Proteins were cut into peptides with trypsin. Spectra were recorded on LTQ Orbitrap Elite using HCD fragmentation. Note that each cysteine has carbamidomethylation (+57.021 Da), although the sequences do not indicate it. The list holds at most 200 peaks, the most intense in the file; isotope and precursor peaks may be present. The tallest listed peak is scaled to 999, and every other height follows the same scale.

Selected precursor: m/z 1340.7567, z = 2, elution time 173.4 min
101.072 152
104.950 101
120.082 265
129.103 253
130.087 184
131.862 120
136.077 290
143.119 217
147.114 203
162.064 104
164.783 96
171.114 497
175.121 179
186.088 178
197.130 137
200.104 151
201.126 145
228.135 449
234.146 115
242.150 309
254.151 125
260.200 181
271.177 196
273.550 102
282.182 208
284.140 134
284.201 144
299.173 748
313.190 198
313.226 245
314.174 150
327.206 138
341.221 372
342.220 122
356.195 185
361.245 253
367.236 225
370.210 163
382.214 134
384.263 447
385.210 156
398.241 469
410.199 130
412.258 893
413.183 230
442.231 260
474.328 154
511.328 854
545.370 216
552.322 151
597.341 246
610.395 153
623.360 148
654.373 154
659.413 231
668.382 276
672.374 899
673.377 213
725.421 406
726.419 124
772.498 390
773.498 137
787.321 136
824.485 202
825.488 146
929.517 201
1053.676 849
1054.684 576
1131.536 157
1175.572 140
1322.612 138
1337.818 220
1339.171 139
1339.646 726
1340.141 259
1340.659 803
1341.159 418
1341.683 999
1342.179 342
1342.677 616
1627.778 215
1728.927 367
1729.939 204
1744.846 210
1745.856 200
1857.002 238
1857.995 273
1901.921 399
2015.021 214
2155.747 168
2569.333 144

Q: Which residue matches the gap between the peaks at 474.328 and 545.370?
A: Between the peaks lies a gap of 71.042, matching alanine (A), for which the residue mass is 71.037.

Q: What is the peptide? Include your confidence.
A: AVIGAVVDVQFDEGNLPAILNALTLK (99%)

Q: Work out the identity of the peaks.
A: 101.072 immonium Q | 120.082 immonium F | 129.103 y1-H2O | 130.087 y1-NH3 | 143.119 a2 | 147.114 y1 | 171.114 b2 | 228.135 internal GAV | 242.150 internal IGA | 260.200 y2 | 282.182 internal LPA | 284.201 b3 | 299.173 internal LNA | 313.226 a4 | 314.174 internal VVD | 327.206 internal GAVV | 341.221 b4 | 361.245 y3 | 384.263 a5 | 385.210 internal AVVD | 412.258 b5 | 442.231 internal VDVQ | 474.328 y4 | 511.328 b6 | 545.370 y5 | 610.395 b7 | 659.413 y6 | 725.421 b8 | 726.419 b8 isotope | 772.498 y7 | 773.498 y7 isotope | 824.485 b9 | 825.488 b9 isotope | 1053.676 y10 | 1054.684 y10 isotope | 1337.818 y13 | 1728.927 y16 | 1729.939 y16 isotope | 1857.002 y17 | 1857.995 y17 isotope

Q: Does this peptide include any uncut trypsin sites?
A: The peptide contains none.

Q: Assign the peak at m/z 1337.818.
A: m/z 1337.818 is identified as y13, representing the last 13 residues (GNLPAILNALTLK), charge 1+.

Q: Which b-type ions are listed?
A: b2, b3, b4, b5, b6, b7, b8 and b9.